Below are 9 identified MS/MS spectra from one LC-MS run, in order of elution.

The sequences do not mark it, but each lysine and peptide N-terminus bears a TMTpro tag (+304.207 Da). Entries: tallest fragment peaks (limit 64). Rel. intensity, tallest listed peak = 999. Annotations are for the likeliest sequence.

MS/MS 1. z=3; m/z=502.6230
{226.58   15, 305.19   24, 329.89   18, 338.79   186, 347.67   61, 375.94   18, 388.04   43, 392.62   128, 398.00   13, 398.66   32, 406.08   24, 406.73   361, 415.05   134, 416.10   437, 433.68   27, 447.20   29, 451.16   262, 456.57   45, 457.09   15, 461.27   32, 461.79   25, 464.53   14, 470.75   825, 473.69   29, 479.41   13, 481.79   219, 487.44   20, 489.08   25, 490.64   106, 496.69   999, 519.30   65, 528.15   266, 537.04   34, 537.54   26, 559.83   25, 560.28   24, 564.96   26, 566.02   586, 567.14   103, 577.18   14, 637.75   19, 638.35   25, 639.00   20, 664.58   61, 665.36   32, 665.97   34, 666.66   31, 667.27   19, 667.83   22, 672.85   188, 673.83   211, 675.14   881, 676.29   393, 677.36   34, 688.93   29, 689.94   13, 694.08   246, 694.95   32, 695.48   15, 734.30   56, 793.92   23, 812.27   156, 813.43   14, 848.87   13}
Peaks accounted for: y1 +K 451.16; y2 +D 566.02; y3 +Q 694.08; y4++ +H 416.10; y5++ +D 473.69; b2 +AL 489.08; b3 +A 560.28; b4 +D 675.14; b5 +H 812.27; b5++ 406.73; b6++ +Q 470.75; b7++ +D 528.15; precursor-H2O+++ 496.69; y2 isotope 567.14; b4 isotope 676.29; y3 isotope 694.95; b5 isotope 813.43
Best candidate: ALADHQDK (very strong, 99%)
Theoretical neutral mass: 1504.8495 Da; Error: -1.5 ppm; Explained intensity: 71%; Protein: Gp2.31 (2.31, B6V2Z5); Position in protein: 77-84; Precursor neutral mass: 1504.847 Da; Order not shown by the fragments: A1-L2

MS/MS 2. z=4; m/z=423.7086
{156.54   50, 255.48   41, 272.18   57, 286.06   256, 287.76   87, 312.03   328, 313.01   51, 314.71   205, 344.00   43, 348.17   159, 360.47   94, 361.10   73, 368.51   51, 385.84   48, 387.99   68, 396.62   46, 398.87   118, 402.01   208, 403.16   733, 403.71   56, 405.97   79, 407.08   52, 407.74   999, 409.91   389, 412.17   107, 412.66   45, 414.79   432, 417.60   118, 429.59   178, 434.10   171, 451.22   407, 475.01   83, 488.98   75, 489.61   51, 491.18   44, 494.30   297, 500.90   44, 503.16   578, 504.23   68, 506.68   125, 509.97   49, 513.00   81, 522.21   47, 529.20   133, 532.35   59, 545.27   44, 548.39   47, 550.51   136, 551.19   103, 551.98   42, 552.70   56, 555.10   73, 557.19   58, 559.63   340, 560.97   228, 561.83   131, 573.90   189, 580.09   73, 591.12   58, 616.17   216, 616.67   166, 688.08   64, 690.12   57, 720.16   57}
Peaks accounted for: y2 +HR 312.03; y4 +M(+15.99)D 573.90; y4++ 287.76; y5++ +L 344.00; y6++ +F 417.60; y9++ +GTE 560.97; b1 +E 434.10; b2++ +H 286.06; b3++ +G 314.71; b5++ +TE 429.59; b6++ +F 503.16; b7++ +L 559.63; b10+++ +M(+15.99)DH 506.68; b6-H2O++ 494.30
Best candidate: EHGTEFLM(+15.99)DHR (very strong, 98%)
Theoretical neutral mass: 1690.8058 Da; Error: -0.3 ppm; Explained intensity: 33%; Precursor neutral mass: 1690.805 Da; Order not shown by the fragments: T4-E5, M8-D9

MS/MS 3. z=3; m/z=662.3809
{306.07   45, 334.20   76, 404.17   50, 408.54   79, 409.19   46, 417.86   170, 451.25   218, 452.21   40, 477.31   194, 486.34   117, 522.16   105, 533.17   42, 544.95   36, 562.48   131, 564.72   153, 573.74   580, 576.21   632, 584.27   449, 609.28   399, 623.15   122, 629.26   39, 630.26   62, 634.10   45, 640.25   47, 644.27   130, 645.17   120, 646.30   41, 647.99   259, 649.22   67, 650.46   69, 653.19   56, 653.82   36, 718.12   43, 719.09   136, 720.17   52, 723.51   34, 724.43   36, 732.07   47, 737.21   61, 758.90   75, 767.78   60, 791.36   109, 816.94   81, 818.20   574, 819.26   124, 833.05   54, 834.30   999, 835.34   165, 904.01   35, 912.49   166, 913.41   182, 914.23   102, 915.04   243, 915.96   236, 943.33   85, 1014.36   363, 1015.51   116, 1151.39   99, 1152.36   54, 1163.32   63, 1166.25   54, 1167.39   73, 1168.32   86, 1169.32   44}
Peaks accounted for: y1 +K 451.25; y2 +A 522.16; y3 +T 623.15; y4 +N 737.21; y5 +P 834.30; y5++ 417.86; y6++ +H 486.34; y8 +PV 1167.39; y8++ 584.27; y12++ 791.36; b1 +V 404.17; b2 +E 533.17; b3 +D 647.99; b4 +A 719.09; b5 +V 818.20; b7 +PV 1014.36; b8 +H 1151.39; b8++ 576.21; b11++ +PNT 732.07; b12++ +A 767.78; y1 isotope 452.21; b5 isotope 819.26; y5 isotope 835.34; b7 isotope 1015.51; b8 isotope 1152.36
Best candidate: VEDAVPVHPNTAK (very strong, 99%)
Theoretical neutral mass: 1984.1239 Da; Error: -1.5 ppm; Explained intensity: 56%; Precursor neutral mass: 1984.121 Da; Order not shown by the fragments: P6-V7

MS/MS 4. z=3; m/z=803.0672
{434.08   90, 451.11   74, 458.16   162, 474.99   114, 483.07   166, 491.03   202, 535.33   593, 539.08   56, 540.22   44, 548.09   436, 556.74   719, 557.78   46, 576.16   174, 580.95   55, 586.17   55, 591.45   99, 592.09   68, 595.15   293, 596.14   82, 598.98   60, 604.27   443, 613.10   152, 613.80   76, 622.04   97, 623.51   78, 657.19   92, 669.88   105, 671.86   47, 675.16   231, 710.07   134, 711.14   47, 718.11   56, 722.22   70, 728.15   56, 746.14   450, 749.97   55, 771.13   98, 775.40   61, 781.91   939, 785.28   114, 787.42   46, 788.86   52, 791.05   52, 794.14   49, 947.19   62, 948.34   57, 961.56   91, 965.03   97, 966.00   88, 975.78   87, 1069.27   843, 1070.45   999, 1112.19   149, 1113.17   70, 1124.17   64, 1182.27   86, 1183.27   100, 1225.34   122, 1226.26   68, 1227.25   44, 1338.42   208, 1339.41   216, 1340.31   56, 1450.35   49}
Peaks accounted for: y4 458.16; y5 +H 595.15; y6 +D 710.07; y9 +PYV 1069.27; y9++ 535.33; y10 +L 1182.27; y10++ 591.45; b3 +STE 622.04; b6 +NND 965.03; b6++ 483.07; b7 +M(+15.99) 1112.19; b7++ 556.74; b8 +I 1225.34; b8++ 613.10; b9 +L 1338.42; b9++ 669.88; b14++ 975.78; b2-H2O 474.99; b6-H2O 947.19; b3-H2O or b8-H2O++ 604.27; y5 isotope 596.14; y6 isotope 711.14; b7 isotope 1113.17; b8 isotope 1226.26; b9 isotope 1339.41
Best candidate: STENNDM(+15.99)ILPYVDHPVSR (strong, 90%)
Theoretical neutral mass: 2406.1810 Da; Error: -0.5 ppm; Explained intensity: 49%; Protein: Gp34.72 (34.72, B6V313); Position in protein: 53-70; Precursor neutral mass: 2406.180 Da; Order not shown by the fragments: S1-E3, N4-D6, P10-V12, P15-R18

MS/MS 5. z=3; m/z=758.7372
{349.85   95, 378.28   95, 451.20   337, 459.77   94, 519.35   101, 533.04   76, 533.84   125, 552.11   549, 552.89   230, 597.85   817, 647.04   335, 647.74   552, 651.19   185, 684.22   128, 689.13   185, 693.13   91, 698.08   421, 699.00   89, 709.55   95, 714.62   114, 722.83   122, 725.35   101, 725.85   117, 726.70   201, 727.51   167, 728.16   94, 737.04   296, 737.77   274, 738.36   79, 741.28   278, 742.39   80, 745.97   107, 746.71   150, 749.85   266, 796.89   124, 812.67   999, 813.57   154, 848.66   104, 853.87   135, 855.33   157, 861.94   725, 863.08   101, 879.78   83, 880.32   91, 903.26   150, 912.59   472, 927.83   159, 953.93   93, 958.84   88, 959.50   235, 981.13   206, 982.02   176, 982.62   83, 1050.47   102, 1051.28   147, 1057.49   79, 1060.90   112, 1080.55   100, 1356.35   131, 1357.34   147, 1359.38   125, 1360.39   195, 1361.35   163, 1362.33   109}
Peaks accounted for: y1 +K 451.20; y2 +T 552.11; y3 +V 651.19; y5 +ND 880.32; y7 +VT 1080.55; y9 +FE 1356.35; b6++ 378.28; b7++ +Y 459.77; b9++ +FE 597.85; b10++ +V 647.74; b13++ +TND 812.67; b14++ +V 861.94; b15++ +T 912.59; b6-NH3 738.36; b15-H2O++ 903.26; b5 or b11++ 698.08
Best candidate: GAGAHGYFEVTNDVTK (very strong, 99%)
Theoretical neutral mass: 2273.1937 Da; Error: -1.7 ppm; Explained intensity: 45%; Precursor neutral mass: 2273.190 Da; Order not shown by the fragments: G1-G6, F8-E9, N12-D13

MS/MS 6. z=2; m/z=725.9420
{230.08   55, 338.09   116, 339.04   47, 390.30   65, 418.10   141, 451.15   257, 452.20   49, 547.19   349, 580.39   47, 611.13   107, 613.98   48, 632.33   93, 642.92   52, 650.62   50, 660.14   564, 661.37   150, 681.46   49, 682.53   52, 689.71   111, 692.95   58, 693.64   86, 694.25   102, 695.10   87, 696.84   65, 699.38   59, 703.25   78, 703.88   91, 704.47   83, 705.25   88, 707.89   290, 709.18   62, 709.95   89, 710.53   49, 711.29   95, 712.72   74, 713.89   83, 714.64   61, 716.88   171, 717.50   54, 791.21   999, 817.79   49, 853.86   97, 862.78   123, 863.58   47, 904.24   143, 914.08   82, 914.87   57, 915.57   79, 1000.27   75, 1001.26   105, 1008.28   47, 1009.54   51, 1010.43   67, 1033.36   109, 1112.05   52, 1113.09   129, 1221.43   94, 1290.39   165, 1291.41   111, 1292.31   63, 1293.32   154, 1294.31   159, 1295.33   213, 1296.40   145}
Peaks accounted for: y1 +K 451.15; y3 +NE 694.25; y4 +P 791.21; y5 +I 904.24; y6 +E 1033.36; b1 +L 418.10; b2 +E 547.19; b3 +I 660.14; b6 +PNE 1000.27; a3 632.33; precursor-H2O++ 716.88; y1 isotope 452.20
Best candidate: LEIPNEK (very strong, 99%)
Theoretical neutral mass: 1449.8688 Da; Error: +0.4 ppm; Explained intensity: 40%; Precursor neutral mass: 1449.869 Da; Order not shown by the fragments: N5-E6

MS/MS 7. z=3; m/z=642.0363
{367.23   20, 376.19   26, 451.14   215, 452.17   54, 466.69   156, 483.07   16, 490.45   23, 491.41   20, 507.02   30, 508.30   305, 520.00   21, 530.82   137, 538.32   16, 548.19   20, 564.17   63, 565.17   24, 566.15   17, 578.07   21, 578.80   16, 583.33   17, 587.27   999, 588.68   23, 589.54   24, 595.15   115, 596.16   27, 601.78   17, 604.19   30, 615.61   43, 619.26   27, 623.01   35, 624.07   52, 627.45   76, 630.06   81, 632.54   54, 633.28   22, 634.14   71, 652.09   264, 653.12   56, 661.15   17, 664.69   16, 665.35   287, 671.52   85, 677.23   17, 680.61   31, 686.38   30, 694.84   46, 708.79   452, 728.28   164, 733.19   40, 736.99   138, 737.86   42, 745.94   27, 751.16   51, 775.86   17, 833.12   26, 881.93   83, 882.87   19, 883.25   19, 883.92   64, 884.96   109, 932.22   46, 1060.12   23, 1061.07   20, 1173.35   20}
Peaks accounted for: y1 +K 451.14; y4++ +GRS 376.19; y11++ 745.94; b8 1173.35; b8++ 587.27; b11-H2O++ 728.28; y7++ or b7++ 530.82; y11-H2O++ or b11++ 736.99; y1 isotope 452.17
Best candidate: EDSLDPVIGRSK (strong, 90%)
Theoretical neutral mass: 1923.0922 Da; Error: -2.7 ppm; Explained intensity: 35%; Precursor neutral mass: 1923.087 Da; Order not shown by the fragments: D2-I8, G9-S11

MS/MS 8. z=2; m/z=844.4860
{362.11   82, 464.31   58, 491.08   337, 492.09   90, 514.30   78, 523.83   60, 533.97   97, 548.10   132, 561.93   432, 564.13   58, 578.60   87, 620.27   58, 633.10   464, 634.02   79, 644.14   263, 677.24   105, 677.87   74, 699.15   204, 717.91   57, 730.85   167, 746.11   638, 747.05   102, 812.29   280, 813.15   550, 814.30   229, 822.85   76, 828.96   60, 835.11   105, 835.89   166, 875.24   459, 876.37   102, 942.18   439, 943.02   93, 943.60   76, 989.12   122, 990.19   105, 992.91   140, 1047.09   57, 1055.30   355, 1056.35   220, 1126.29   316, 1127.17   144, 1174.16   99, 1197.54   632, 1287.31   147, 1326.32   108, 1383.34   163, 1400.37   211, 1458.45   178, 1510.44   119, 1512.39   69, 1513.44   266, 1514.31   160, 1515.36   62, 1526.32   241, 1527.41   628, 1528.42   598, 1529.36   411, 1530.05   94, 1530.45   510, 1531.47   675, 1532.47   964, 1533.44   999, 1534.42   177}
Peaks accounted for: y4 514.30; y6 +GQ 699.15; y7 +N 813.15; y8 +E 942.18; y9 +I 1055.30; y10 +A 1126.29; y10++ 564.13; y11 +A 1197.54; y12 +E 1326.32; b1 +G 362.11; b2 +E 491.08; b3 +A 561.93; b4 +A 633.10; b5 +I 746.11; b6 +E 875.24; b7 +N 989.12; b9 +GQ 1174.16; b10 +L 1287.31; b11 +I 1400.37; b12 +L 1513.44; b11-NH3 1383.34; a3 533.97; precursor-H2O++ 835.11; b2 isotope 492.09; b4 isotope 634.02; b5 isotope 747.05; y7 isotope 814.30; b6 isotope 876.37; y8 isotope 943.02; y9 isotope 1056.35; y10 isotope 1127.17; b12 isotope 1514.31
Best candidate: GEAAIENGQLILR (very strong, 99%)
Theoretical neutral mass: 1686.9589 Da; Error: -0.9 ppm; Explained intensity: 49%; Precursor neutral mass: 1686.957 Da; Order not shown by the fragments: G8-Q9

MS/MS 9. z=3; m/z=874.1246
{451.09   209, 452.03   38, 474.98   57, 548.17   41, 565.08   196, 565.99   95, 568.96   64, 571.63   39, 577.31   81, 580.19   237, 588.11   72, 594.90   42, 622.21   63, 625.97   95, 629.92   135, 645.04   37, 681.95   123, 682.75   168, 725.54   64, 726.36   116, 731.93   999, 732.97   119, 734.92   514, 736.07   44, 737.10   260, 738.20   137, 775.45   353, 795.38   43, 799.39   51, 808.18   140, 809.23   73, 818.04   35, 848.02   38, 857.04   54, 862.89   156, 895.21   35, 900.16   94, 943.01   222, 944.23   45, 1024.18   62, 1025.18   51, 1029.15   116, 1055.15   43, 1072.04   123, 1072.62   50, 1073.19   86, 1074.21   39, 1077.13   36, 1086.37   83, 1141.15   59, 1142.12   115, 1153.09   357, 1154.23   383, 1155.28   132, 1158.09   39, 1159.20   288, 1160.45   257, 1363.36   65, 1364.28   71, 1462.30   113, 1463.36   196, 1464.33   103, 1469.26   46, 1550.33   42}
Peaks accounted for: y1 +K 451.09; y2 +N 565.08; y3 +G 622.21; b2 +GI 474.98; b3 +L 588.11; b4 +G 645.04; b5 +Y 808.18; b6 +S 895.21; b7 +E 1024.18; b8++ +E 577.31; b9++ +P 625.97; b10 +L 1363.36; b10++ 682.75; b11++ +V 731.93; b12++ +S 775.45; b15++ +GDY 943.01; y2-NH3 548.17; y1 isotope 452.03; y2 isotope 565.99; b5 isotope 809.23; b7 isotope 1025.18
Best candidate: GILGYSEEPLVSGDYNGNK (strong, 90%)
Theoretical neutral mass: 2619.3677 Da; Error: -6.0 ppm; Explained intensity: 38%; Precursor neutral mass: 2619.352 Da; Order not shown by the fragments: G1-I2, G13-Y15

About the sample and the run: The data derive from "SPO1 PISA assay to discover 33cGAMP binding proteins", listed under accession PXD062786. The biological material was derived from Bacillus phage SPO1. Sample details: material: phage-infected cell lysate; extract: soluble protein after heat treatment (PISA); multiplexed conditions: buffer control, 3′3′-cGAMP 200 µM, 3′3′-cGG 200 µM; heat gradient 48–58 °C. Proteins were proteolysed with trypsin. Fragmentation by CID; spectra measured on Orbitrap Eclipse. Low-resolution MS/MS; allow 0.5 m/z on fragment masses.